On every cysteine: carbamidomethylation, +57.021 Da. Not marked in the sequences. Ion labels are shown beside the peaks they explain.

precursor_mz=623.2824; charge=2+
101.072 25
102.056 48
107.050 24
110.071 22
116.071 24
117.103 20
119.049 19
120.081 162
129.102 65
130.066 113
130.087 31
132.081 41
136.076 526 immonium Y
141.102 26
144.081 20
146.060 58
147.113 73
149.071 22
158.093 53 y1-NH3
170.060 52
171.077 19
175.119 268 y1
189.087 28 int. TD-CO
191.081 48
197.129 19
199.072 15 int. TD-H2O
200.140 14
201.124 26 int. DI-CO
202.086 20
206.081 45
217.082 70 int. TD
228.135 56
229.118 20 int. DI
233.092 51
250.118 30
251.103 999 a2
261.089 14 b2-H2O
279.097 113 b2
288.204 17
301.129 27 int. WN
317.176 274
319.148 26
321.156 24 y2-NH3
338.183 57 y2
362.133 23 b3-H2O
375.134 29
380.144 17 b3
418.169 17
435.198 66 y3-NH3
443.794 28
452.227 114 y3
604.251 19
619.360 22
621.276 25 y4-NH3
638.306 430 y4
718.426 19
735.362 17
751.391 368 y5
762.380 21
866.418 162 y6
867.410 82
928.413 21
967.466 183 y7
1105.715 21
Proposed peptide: DYTDIWNYR (high)
PTMs: none
Chemical formula: C57H76N14O18
Monoisotopic mass: 1244.5462 Da
Cleavages seen: 7 of 8
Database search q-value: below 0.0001
Measured neutral mass: 1244.550 Da
Stretches of unproven order: D1-Y2

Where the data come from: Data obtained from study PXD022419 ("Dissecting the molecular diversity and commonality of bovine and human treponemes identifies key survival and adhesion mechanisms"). Sample conditions: material: cell pellet. Proteins were subjected to digestion with trypsin. Instrument used: Q Exactive.